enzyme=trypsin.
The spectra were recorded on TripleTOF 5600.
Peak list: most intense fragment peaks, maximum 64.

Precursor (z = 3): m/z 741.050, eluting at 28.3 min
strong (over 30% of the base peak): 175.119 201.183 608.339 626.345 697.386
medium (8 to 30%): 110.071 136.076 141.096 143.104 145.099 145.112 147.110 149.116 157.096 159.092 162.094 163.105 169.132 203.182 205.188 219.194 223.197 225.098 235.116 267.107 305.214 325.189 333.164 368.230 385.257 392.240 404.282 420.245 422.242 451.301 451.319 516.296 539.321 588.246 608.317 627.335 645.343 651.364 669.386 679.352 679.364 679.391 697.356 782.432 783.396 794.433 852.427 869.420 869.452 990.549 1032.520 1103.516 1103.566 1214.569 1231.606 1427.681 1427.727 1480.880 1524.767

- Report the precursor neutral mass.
  Neutral mass = 3 × (m/z − 1.00728) = 2220.128 Da.

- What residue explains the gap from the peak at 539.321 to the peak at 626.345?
  The gap amounts to 87.024; the matching residue is serine (S) at residue mass 87.032.

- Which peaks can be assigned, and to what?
  175.12 = y1; 385.26 = y3; 516.30 = y4; 645.34 = y5; 869.42 = y7; 1103.52 = y9; 1231.61 = y10; 1427.73 = y12; 1524.77 = y13; 392.24 = b1; 539.32 = b2; 626.35 = b3; 697.39 = b4; 794.43 = b5; 990.55 = b7; 368.23 = y3-NH3; 627.34 = y5-H2O; 1214.57 = y10-NH3; 608.34 = b3-H2O; 679.36 = b4-H2O; 669.39 = a4; 225.10 = internal SH; 267.11 = internal HE; 325.19 = internal PVQ; 422.24 = internal PPVQ; 110.07 = Imm-H; 136.08 = Imm-Y; 305.21 = cleaved tag

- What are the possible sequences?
  [+304.2054]-SFSAPPVQAYSHEMPLR (0.99)

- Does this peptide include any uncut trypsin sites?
  No site was missed.

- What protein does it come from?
  Tensin 1 (TNS1, A0ABI7Y9K7), residues 1213 to 1229.

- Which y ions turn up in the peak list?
  y1, y3, y4, y5, y7, y9, y10, y12 and y13.